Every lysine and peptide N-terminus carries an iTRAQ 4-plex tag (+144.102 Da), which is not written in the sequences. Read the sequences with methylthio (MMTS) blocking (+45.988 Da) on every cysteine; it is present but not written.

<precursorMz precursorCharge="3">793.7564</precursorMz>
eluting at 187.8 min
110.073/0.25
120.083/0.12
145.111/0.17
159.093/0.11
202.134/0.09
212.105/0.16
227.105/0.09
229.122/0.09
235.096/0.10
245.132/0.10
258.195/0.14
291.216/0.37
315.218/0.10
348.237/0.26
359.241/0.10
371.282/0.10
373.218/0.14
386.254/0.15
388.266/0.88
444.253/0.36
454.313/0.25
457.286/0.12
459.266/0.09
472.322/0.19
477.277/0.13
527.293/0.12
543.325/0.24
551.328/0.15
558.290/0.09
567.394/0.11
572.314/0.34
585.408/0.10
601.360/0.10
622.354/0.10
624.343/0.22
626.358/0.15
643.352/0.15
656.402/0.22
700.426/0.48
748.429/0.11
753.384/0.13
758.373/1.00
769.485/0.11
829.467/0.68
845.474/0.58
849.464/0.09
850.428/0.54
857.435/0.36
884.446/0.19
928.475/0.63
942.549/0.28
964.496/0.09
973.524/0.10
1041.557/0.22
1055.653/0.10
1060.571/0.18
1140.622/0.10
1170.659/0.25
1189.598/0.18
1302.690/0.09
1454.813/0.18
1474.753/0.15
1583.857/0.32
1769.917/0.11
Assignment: IDPGVLTGFAGATADAFTLLER
Confidence in the match: about even, 60%
Alternatives: -
Precursor neutral mass: 2378.247 Da
Matched peaks:
110.073/0.25 [unknown]
120.083/0.12 [imm(F)]
145.111/0.17 [unknown]
159.093/0.11 [unknown]
202.134/0.09 [unknown]
212.105/0.16 [unknown]
227.105/0.09 [unknown]
229.122/0.09 [unknown]
235.096/0.10 [unknown]
245.132/0.10 [unknown]
258.195/0.14 [b1]
291.216/0.37 [unknown]
315.218/0.10 [unknown]
348.237/0.26 [unknown]
359.241/0.10 [unknown]
371.282/0.10 [unknown]
373.218/0.14 [b2]
386.254/0.15 [unknown]
388.266/0.88 [unknown]
444.253/0.36 [unknown]
454.313/0.25 [unknown]
457.286/0.12 [unknown]
459.266/0.09 [unknown]
472.322/0.19 [unknown]
477.277/0.13 [unknown]
527.293/0.12 [b4]
543.325/0.24 [unknown]
551.328/0.15 [unknown]
558.290/0.09 [unknown]
567.394/0.11 [unknown]
572.314/0.34 [unknown]
585.408/0.10 [unknown]
601.360/0.10 [unknown]
622.354/0.10 [unknown]
624.343/0.22 [unknown]
626.358/0.15 [b5]
643.352/0.15 [unknown]
656.402/0.22 [unknown]
700.426/0.48 [unknown]
748.429/0.11 [unknown]
753.384/0.13 [unknown]
758.373/1.00 [unknown]
769.485/0.11 [unknown]
829.467/0.68 [unknown]
845.474/0.58 [unknown]
849.464/0.09 [y7]
850.428/0.54 [unknown]
857.435/0.36 [unknown]
884.446/0.19 [unknown]
928.475/0.63 [unknown]
942.549/0.28 [unknown]
964.496/0.09 [y8]
973.524/0.10 [unknown]
1041.557/0.22 [unknown]
1055.653/0.10 [unknown]
1060.571/0.18 [unknown]
1140.622/0.10 [unknown]
1170.659/0.25 [unknown]
1189.598/0.18 [y11-H2O]
1302.690/0.09 [unknown]
1454.813/0.18 [unknown]
1474.753/0.15 [unknown]
1583.857/0.32 [unknown]
1769.917/0.11 [unknown]

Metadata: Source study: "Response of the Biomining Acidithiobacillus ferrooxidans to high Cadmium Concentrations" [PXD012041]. The sample analysed here came from Acidithiobacillus ferrooxidans ATCC 53993. Peptides were produced with trypsin as the protease. The instrument used was TripleTOF 5600.